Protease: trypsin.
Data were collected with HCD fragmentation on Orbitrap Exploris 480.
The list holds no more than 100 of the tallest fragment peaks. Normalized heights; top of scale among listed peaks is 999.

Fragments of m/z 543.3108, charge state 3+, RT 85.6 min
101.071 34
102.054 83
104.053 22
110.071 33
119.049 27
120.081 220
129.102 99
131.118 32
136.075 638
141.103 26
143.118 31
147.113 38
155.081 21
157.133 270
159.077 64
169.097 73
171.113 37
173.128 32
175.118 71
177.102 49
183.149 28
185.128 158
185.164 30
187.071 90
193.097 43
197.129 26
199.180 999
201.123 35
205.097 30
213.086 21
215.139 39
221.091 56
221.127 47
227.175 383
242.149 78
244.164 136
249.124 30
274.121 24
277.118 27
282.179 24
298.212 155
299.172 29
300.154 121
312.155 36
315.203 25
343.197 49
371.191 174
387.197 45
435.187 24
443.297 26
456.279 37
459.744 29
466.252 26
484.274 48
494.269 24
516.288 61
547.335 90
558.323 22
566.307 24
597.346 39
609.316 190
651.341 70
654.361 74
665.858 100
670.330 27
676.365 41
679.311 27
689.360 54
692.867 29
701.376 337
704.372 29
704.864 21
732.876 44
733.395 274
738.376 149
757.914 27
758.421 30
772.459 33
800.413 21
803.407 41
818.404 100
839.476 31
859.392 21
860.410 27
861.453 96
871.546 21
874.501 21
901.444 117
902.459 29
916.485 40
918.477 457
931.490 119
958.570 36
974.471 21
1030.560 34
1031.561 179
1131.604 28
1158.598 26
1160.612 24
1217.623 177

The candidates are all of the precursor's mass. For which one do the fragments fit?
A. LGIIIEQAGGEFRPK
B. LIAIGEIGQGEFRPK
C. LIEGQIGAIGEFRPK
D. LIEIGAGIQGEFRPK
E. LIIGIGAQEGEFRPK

LIAIGEIGQGEFRPK, option B.

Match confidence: firm, 99%
Annotation: immonium Q = 101.07, immonium E = 102.05, immonium F = 120.08, y1-H2O = 129.10, internal IG-CO = 143.12, y1 = 147.11, internal IA-CO = 157.13, internal GE-CO = 159.08, internal IG = 171.11, internal IA = 185.13, internal GE = 187.07, a2 = 199.18, b2 = 227.18, internal AIG = 242.15, y2 = 244.16, internal EF-CO = 249.12, internal EF = 277.12, b3 = 298.21, internal IGQ = 299.17, internal IGE = 300.15, internal AIGE = 371.19, y8++ = 459.74, y9++ = 516.29, y4 = 547.34, y11++ = 609.32, y12++ = 665.86, y5 = 676.37, y13-NH3++ = 692.87, y13++ = 701.38, y6 = 733.40, y14++ = 757.91, y14++ iso1 = 758.42, y7 = 861.45, y8-NH3 = 901.44, y8 = 918.48, y9 = 1031.56, y10 = 1160.61, y11 = 1217.62
Further peaks fit a co-eluting peptide: YGFETVIEMDKAPK (3+, m/z 543.27): b2 = 221.09, y3 = 315.20, y4 = 443.30, y5 = 558.32, y6 = 689.36, y7 = 818.40, y8 = 931.49, y9 = 1030.56, y10 = 1131.60